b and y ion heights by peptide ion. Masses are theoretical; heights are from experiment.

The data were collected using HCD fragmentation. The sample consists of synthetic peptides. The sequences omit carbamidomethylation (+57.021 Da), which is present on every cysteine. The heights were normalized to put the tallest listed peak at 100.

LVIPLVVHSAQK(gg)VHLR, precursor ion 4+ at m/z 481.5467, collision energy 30
175.119 = 5 y1,
213.160 = 33 b2,
288.203 = 3 y2,
326.244 = 2 b3,
383.738 = 1 y5^2+,
397.223 = 2 y9^3+,
425.262 = 8 y3,
430.246 = 4 y10^3+,
447.767 = 1 y6^2+,
463.269 = 3 y11^3+,
483.286 = 2 y7^2+,
500.963 = 6 y12^3+,
524.330 = 6 y4,
526.802 = 9 y8^2+,
533.314 = 100 y13^3+,
571.009 = 8 y14^3+,
595.331 = 26 y9^2+,
644.865 = 19 y10^2+,
694.399 = 35 y11^2+,
750.942 = 25 y12^2+,
766.468 = 3 y5,
799.468 = 28 y13^2+,
894.527 = 3 y6,
965.564 = 3 y7,
1052.596 = 7 y8,
1189.655 = 3 y9

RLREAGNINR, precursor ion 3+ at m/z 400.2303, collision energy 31
175.119 = 100 y1,
213.650 = 19 b3^2+,
278.172 = 9 b4^2+,
289.162 = 37 y2,
399.222 = 91 b7^2+,
402.246 = 34 y3,
455.764 = 12 b8^2+,
512.786 = 42 b9^2+,
516.289 = 24 y4,
521.791 = 58 y9^2+,
573.310 = 37 y5,
644.347 = 33 y6,
773.390 = 14 y7

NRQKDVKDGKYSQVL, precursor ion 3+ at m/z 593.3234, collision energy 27
132.102 = 14 y1,
231.170 = 22 y2,
321.670 = 8 b5^2+,
371.204 = 10 b6^2+,
435.251 = 43 b7^2+,
492.765 = 18 b8^2+,
519.285 = 12 y9^2+,
527.305 = 6 b4,
568.819 = 100 y10^2+,
585.323 = 18 b10^2+,
642.332 = 96 b5,
666.855 = 12 b11^2+,
710.371 = 8 b12^2+,
741.400 = 18 b6,
774.400 = 65 b13^2+,
794.441 = 8 y7,
823.934 = 33 b14^2+,
909.468 = 31 y8

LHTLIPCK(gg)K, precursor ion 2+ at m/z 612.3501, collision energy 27
147.113 = 3 y1,
251.150 = 77 b2,
352.198 = 20 b3,
389.251 = 4 y2,
465.282 = 16 b4,
549.281 = 3 y3,
555.808 = 30 y8^2+,
578.366 = 23 b5,
646.334 = 100 y4,
759.418 = 19 y5,
872.502 = 22 y6,
973.550 = 79 y7,
1077.587 = 2 b8

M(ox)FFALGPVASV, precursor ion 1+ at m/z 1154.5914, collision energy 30
276.155 = 11 y3,
295.111 = 41 b2,
442.180 = 100 b3,
472.277 = 54 y5,
513.217 = 68 b4,
529.298 = 36 y6,
626.301 = 18 b5,
642.382 = 15 y7,
683.322 = 18 b6,
879.443 = 7 b8,
950.480 = 5 b9